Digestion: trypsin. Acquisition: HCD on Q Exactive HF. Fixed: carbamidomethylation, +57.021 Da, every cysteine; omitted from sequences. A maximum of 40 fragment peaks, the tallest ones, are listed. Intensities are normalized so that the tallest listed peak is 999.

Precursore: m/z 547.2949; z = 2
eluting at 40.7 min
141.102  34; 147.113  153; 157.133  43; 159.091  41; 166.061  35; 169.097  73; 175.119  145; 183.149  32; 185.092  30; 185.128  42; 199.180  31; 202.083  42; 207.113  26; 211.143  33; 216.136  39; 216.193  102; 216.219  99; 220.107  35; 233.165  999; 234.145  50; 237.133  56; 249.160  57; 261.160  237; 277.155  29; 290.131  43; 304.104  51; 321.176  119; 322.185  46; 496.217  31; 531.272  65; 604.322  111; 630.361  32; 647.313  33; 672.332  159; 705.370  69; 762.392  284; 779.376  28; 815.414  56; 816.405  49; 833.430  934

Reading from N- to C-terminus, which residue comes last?
Arginine, i.e. R.

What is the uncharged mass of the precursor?
It is 1092.575 Da, since (m/z − 1.00728) × 2 gives that value.

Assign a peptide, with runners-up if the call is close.
FIAGTGCLVR, 99%

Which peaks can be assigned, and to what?
157.13 [internal IA-CO] | 175.12 [y1] | 185.13 [internal IA] | 233.17 [a2] | 261.16 [b2] | 604.32 [y5] | 705.37 [y6] | 762.39 [y7] | 815.41 [y8-H2O] | 816.41 [y8-NH3] | 833.43 [y8]

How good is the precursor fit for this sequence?
theoretical_mz=547.2948; error=+0.2 ppm.

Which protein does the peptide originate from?
Glycerol-3-phosphate phosphatase (PGP, Q2T9S4), residues 211 to 220.

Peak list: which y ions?
y1, y5, y6, y7 and y8.

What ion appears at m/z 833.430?
The peak at m/z 833.430 belongs to y8, i.e. the last 8 residues (AGTGCLVR), charge 1+.